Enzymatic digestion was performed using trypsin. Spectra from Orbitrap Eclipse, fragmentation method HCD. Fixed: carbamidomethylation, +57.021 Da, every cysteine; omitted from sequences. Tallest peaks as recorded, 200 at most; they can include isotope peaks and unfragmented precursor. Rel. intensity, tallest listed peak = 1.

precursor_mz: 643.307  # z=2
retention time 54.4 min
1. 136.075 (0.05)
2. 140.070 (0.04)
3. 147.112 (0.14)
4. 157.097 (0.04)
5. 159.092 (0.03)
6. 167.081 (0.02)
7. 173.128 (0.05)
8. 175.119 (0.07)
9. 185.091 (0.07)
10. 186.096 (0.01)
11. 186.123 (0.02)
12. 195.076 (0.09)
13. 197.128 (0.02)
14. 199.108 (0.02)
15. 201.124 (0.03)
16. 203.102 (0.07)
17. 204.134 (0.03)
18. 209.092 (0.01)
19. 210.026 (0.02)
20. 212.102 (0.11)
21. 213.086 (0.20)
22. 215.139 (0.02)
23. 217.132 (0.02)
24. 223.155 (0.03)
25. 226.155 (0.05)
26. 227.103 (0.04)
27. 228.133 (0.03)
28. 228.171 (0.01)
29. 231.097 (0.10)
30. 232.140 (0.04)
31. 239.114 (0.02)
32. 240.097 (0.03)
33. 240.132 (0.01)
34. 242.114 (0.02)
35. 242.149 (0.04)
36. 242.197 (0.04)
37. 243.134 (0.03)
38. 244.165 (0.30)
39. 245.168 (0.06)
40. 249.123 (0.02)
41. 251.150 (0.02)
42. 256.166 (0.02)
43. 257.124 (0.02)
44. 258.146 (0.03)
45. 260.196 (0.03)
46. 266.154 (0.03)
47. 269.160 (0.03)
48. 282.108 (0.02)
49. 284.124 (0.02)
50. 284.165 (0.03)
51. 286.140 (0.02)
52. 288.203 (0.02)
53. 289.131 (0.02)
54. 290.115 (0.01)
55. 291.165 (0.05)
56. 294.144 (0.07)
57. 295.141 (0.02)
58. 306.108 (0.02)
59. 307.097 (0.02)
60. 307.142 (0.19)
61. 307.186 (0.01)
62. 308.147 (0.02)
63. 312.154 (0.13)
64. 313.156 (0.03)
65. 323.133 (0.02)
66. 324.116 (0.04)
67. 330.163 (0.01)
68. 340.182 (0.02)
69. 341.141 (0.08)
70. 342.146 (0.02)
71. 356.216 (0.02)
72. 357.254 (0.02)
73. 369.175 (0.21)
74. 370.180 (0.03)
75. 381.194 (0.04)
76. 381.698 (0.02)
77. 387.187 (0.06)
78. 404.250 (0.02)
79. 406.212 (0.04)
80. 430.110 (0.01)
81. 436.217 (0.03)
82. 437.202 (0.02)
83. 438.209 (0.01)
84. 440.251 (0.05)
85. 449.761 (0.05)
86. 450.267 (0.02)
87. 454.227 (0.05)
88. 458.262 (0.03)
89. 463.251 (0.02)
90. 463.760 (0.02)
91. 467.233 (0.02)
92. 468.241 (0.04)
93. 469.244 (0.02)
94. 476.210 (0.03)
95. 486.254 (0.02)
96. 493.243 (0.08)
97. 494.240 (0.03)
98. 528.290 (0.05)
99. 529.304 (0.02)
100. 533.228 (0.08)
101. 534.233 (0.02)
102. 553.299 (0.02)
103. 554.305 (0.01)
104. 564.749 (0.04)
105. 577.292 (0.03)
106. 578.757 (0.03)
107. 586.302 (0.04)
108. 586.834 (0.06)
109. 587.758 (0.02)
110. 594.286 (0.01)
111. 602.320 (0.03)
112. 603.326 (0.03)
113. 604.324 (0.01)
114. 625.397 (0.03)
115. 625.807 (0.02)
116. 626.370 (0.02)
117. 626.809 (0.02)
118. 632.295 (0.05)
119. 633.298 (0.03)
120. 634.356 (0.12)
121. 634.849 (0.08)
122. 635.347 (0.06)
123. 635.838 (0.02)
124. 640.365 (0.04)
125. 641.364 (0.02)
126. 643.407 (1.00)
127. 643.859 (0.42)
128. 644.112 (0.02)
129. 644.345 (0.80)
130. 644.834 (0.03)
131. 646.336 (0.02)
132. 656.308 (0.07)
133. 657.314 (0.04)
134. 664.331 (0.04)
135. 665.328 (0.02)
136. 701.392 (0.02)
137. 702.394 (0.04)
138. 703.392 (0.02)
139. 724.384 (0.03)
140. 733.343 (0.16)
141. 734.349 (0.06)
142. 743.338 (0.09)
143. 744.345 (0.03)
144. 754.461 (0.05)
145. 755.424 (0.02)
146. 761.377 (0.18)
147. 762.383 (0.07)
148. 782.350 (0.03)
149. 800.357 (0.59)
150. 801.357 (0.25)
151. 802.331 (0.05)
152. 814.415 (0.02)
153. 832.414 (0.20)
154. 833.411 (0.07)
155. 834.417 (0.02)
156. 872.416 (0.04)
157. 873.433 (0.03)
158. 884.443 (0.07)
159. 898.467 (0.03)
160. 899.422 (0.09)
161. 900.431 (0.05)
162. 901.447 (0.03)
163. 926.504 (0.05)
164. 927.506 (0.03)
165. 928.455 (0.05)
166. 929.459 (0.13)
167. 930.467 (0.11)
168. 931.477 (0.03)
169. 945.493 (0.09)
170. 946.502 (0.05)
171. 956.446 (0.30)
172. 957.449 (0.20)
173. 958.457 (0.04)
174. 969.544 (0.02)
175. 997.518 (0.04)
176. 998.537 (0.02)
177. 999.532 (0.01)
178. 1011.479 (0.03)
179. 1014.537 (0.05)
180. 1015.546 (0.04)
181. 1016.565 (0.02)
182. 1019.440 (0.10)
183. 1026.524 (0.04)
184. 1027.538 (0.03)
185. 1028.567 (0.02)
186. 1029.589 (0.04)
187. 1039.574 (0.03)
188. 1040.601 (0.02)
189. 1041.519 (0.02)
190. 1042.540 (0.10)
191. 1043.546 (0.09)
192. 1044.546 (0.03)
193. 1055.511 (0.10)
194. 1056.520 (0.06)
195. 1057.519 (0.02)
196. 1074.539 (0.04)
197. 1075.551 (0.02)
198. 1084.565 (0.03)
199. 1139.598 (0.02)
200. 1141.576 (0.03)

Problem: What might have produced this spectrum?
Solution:
1) ETVGVGSYSVCK (0.99)

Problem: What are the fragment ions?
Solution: imm(Y) at 136.075, y1+ at 147.112, a2+ at 203.102, b2-H2O+ at 213.086, b2+ at 231.097, internal TVG-H2O at 240.132, internal VGV at 256.166, internal TVG at 258.146, y2-H2O+ at 289.131, y2-NH3+ at 290.115, y2+ at 307.142, y2+ M+1 at 308.147, b3-H2O+ at 312.154, b3-H2O+ M+1 at 313.156, b3+ at 330.163, b4-H2O+ at 369.175, b4-H2O+ M+1 at 370.180, b4+ at 387.187, y3+ at 406.212, internal SYSV at 437.202, a5+ at 458.262, b5-H2O+ at 468.241, b5-H2O+ M+1 at 469.244, y4-NH3+ at 476.210, b5+ at 486.254, y4+ at 493.243, y5+ at 656.308, y5+ M+1 at 657.314, y6+ at 743.338, y6+ M+1 at 744.345, y7-H2O+ at 782.350, y7+ at 800.357, y7+ M+1 at 801.357, y8+ at 899.422, y8+ M+1 at 900.431, y9+ at 956.446, y9+ M+1 at 957.449, y9+ M+2 at 958.457, y10+ at 1055.511, y10+ M+1 at 1056.520, y10+ M+2 at 1057.519

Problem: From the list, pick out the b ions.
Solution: b2, b3, b4 and b5.

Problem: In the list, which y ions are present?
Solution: y1, y2, y3, y4, y5, y6, y7, y8, y9 and y10.

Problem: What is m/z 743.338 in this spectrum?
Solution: For m/z 743.338, the assignment is y6+: the last 6 residues (SYSVCK), charge 1+.

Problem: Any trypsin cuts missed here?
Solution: No missed cleavages.